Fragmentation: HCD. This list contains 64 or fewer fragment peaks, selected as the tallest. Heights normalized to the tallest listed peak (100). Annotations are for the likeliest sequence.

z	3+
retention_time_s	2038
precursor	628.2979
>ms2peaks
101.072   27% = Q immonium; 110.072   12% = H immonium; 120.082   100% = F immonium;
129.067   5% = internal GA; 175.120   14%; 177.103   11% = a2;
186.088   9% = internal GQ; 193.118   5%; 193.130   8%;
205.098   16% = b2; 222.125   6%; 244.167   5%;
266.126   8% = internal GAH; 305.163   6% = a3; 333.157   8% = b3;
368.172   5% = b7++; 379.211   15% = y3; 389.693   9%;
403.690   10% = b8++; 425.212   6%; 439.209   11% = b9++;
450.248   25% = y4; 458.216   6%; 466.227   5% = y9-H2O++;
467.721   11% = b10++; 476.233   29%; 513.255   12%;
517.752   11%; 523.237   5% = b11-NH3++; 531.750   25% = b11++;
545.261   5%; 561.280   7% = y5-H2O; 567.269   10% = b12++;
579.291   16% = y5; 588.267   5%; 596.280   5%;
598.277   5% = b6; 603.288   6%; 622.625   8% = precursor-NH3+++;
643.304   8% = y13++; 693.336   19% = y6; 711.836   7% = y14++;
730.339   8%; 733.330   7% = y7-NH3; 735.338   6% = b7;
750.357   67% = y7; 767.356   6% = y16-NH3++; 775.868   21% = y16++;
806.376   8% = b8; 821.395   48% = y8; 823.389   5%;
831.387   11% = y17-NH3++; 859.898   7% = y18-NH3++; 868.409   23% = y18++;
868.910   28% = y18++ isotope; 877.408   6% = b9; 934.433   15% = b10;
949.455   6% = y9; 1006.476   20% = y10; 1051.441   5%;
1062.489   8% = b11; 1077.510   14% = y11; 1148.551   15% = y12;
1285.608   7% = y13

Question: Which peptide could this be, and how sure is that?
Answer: FGQGAHHAAGQAGNEAGRF
Confidence: 99%

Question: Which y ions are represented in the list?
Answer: y3, y4, y5, y6, y7, y8, y9, y10, y11, y12, y13, y14, y16 and y18.

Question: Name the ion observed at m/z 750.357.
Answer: m/z 750.357 is due to y7, that is, the last 7 residues (GNEAGRF), charge 1+.